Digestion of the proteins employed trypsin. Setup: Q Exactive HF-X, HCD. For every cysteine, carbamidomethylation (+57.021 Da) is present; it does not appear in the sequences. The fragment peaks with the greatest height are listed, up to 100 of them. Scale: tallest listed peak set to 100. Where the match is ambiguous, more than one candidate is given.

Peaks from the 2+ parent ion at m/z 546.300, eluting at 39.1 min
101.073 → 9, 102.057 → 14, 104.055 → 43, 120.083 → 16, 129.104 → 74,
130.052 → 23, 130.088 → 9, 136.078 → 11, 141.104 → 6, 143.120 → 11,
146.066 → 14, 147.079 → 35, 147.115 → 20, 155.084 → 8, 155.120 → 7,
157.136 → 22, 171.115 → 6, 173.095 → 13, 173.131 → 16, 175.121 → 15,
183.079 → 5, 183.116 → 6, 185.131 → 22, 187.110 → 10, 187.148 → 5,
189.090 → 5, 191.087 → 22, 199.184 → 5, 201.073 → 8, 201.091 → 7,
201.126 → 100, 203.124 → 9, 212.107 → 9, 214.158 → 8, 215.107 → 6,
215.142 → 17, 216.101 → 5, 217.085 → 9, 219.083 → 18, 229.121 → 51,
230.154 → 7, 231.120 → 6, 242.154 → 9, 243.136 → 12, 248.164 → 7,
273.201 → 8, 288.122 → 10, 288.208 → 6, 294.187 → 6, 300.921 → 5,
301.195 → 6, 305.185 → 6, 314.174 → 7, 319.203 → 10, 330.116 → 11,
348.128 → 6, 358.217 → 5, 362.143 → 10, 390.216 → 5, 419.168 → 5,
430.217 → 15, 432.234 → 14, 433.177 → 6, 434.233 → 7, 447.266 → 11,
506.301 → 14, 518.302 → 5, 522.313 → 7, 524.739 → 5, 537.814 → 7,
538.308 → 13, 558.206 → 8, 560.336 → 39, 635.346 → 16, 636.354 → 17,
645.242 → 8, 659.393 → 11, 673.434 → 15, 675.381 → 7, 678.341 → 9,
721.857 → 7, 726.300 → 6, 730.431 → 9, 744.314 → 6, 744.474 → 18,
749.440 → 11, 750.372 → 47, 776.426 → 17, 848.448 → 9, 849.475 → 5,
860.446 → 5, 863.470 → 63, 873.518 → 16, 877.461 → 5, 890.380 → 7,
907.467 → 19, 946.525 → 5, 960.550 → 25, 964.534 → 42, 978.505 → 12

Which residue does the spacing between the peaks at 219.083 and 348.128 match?
The match is glutamate (E): gap 129.045, residue mass 129.043.

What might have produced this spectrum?
MSEAILQATK, confident

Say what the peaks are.
m/z 147.115: y(1)
m/z 248.164: y(2)
m/z 319.203: y(3)
m/z 447.266: y(4)
m/z 673.434: y(6)
m/z 744.474: y(7)
m/z 873.518: y(8)
m/z 960.550: y(9)
m/z 219.083: b(2)
m/z 348.128: b(3)
m/z 419.168: b(4)
m/z 129.104: y(1)-H2O
m/z 130.088: y(1)-NH3
m/z 230.154: y(2)-H2O
m/z 301.195: y(3)-H2O
m/z 201.073: b(2)-H2O
m/z 330.116: b(3)-H2O
m/z 191.087: a(2)
m/z 101.073: Q immonium
m/z 102.057: E immonium
m/z 104.055: M immonium
Likely also present: KTNLNSFLR, charge 2, m/z 546.82; its peaks: y(1) 175.121, y(2) 288.208, y(4) 522.313, y(5) 636.354, y(6) 749.440, y(8) 964.534